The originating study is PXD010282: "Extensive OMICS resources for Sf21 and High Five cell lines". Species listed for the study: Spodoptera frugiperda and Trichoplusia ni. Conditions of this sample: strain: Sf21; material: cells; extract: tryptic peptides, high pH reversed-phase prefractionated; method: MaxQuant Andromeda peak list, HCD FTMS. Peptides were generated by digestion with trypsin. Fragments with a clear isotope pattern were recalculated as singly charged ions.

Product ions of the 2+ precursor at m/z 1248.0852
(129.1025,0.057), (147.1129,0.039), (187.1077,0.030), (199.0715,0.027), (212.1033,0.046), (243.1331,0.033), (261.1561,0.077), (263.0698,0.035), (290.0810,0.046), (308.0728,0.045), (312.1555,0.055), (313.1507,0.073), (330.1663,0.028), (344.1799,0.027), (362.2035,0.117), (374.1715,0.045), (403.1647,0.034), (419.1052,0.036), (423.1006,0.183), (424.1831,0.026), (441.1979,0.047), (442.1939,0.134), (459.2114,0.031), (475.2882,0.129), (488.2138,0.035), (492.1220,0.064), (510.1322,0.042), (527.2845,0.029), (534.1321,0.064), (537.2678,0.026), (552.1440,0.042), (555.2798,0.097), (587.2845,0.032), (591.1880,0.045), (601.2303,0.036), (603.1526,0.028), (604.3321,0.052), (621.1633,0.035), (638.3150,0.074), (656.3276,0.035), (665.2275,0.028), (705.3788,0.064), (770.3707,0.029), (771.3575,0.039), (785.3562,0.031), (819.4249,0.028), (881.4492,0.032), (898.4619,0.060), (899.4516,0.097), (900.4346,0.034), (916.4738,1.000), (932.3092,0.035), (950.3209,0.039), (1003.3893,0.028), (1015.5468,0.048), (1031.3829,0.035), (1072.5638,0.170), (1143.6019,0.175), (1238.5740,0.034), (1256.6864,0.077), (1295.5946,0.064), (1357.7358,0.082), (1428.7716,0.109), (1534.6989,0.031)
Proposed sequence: ESLEC(cam)M(ox)DSVATLAGVPNTELTNK (almost certain, 99%)
Molecular formula: C102H171N27O41S2
Calculated monoisotopic mass: 2494.1567 Da
Error: -0.3 ppm
Intensity explained: 79%
Protein: Probable elongation factor 1-delta isoform X1 (LOC118279562, A0A2H1WYK3)
Position in protein: 54-76
Precursor neutral mass: 2494.156 Da
Peak identities:
147.1129: y1
261.1561: y2
362.2035: y3
475.2882: y4
604.3321: y5
705.3788: y6
819.4249: y7
916.4738: y8
1015.5468: y9
1072.5638: y10
1143.6019: y11
1256.6864: y12
1357.7358: y13
1428.7716: y14
330.1663: b3
459.2114: b4
129.1025: y1-H2O
898.4619: y8-H2O
899.4516: y8-NH3
199.0715: b2-H2O
312.1555: b3-H2O
441.1979: b4-H2O
601.2303: b5-H2O
950.3209: b8-H2O
187.1077: int. SV
212.1033: int. PN
243.1331: int. LE
263.0698: int. M(ox)D
290.0810: int. EC(cam)
308.0728: int. C(cam)M(ox)
313.1507: int. PNT
344.1799: int. TEL
403.1647: int. LEC(cam)
423.1006: int. C(cam)M(ox)D
442.1939: int. PNTE
510.1322: int. C(cam)M(ox)DS
552.1440: int. EC(cam)M(ox)D
555.2798: int. PNTEL
656.3276: int. PNTELT